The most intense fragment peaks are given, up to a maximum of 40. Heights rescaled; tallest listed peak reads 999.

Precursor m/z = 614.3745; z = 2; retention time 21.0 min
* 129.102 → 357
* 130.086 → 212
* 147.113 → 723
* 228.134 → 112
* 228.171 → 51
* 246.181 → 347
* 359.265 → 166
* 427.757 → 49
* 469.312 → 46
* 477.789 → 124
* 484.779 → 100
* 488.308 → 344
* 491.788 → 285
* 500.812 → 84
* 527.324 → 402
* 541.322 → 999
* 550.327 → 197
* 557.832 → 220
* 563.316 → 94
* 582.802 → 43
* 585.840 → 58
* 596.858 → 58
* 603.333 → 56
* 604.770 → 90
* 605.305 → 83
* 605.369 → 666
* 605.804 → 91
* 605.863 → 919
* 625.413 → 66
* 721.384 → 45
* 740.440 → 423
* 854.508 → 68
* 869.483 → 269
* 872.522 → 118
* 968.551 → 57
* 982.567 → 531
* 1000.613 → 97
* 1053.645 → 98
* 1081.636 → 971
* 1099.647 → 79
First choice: LNKLRDELVK
P(correct): 0.99
Close rivals: none
Modifications: none; Molecular formula: C54H98N16O16; Theoretical neutral mass: 1226.7347 Da; Intensity explained: 84%; Backbone bonds with an ion: 9 of 9; Measured neutral mass: 1226.734 Da; Order taken from the database: none
Marked peaks: {"129.102": "y1-H2O", "130.086": "y1-NH3", "147.113": "y1", "228.134": "b2", "228.171": "y2-H2O", "246.181": "y2", "359.265": "y3", "427.757": "y7-H2O++", "469.312": "b4", "488.308": "y4", "491.788": "b8++", "500.812": "y8++", "541.322": "b9++", "557.832": "y9++", "603.333": "y5", "605.369": "parent-H2O++", "605.863": "parent-NH3++", "625.413": "b5", "740.440": "b6", "854.508": "y7-H2O", "869.483": "b7", "872.522": "y7", "982.567": "b8", "1000.613": "y8", "1053.645": "a9", "1081.636": "b9"}

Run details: Sample details: run type: standard. Ion dissociation was performed by HCD. Source: synthetic peptides.